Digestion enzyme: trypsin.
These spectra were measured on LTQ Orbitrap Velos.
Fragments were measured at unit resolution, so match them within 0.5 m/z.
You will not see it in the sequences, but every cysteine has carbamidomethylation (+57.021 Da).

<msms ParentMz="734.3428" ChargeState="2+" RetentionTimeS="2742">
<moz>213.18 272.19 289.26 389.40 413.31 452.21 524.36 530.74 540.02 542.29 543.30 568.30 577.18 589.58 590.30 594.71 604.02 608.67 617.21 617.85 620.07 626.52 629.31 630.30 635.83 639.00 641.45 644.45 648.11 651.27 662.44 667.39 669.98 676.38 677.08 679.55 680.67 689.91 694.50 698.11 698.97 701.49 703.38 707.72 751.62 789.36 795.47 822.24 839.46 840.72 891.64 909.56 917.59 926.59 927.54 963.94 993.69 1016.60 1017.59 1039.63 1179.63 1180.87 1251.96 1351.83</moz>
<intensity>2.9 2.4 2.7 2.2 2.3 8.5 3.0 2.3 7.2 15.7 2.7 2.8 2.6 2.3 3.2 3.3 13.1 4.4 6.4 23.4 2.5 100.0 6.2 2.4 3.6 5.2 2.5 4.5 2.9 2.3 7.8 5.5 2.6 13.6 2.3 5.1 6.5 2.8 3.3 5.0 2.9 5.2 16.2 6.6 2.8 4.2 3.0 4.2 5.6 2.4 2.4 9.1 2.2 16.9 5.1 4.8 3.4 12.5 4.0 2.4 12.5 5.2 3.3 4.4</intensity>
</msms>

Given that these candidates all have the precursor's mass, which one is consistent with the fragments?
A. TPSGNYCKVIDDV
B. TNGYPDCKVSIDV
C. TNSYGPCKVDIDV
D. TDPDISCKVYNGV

Candidate D: TDPDISCKVYNGV. b and y ions matched to peaks: 2 for A, 3 for B, 3 for C and 15 for D.

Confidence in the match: 99%
Ions assigned:
272.19  y3-NH3
289.26  y3
452.21  y4
524.36  b5-H2O
542.29  b5
543.30  b5 isotope
626.52  y11++
629.31  b6
630.30  b6 isotope
662.44  y6-NH3
679.55  y6
789.36  b7
839.46  y7
909.56  y8-NH3
917.59  b8
926.59  y8
927.54  y8 isotope
1016.60  b9
1017.59  b9 isotope
1039.63  y9
1179.63  b10